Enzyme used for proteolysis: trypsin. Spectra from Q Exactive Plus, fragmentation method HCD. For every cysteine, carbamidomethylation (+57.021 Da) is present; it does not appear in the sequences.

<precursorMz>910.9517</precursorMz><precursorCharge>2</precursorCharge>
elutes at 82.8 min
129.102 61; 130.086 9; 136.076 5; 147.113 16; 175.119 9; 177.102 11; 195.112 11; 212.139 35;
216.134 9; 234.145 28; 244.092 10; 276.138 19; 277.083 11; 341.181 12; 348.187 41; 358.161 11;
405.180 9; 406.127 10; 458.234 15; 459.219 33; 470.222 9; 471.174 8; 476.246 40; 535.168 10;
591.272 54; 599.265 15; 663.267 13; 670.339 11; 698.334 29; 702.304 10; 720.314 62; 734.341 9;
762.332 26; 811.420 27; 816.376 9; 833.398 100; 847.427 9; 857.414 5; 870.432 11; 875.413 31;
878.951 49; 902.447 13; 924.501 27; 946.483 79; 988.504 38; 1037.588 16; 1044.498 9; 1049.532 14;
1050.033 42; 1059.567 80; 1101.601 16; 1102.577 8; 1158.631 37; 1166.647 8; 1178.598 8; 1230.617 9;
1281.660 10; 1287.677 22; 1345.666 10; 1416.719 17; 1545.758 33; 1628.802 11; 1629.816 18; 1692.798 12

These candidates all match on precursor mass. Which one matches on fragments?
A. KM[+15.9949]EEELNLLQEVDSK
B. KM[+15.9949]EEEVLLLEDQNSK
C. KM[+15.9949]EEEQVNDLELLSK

Select B (KM[+15.9949]EEEVLLLEDQNSK).

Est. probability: 99%
Peak identities: 833.398: y7, 1059.567: y9, 946.483: y8, 720.314: y6, 129.102: y1-H2O, 591.272: y5, 878.951: precursor-CH4SO(2+), 348.187: y3, 476.246: y4, 988.504: b8, 1158.631: y10, 212.139: b2-CH4SO, 459.219: y4-NH3, 1545.758: y13, 875.413: b7, 698.334: b6-CH4SO, 234.145: y2, 924.501: b8-CH4SO, 811.420: b7-CH4SO, 762.332: b6, 1287.677: y11, 276.138: b2, 1629.816: y14-CH4SO M+1, 1416.719: y12, 1037.588: b9-CH4SO, 147.113: y1, 458.234: y4-H2O, 599.265: b5-CH4SO, 663.267: b5, 341.181: b3-CH4SO, 1692.798: y14, 1628.802: y14-CH4SO, 277.083: int(M[+15.9949]E), 358.161: int(EEV), 406.127: int(M[+15.9949]EE), 702.304: y6-H2O, 1281.660: b11-CH4SO, 1345.666: b11, 244.092: int(DQ), 535.168: int(M[+15.9949]EEE), 847.427: a7, 734.341: a6, 1230.617: b10, 405.180: b3, 470.222: b4-CH4SO, 816.376: y7-NH3, 130.086: y1-NH3, 216.134: y2-H2O, 857.414: b7-H2O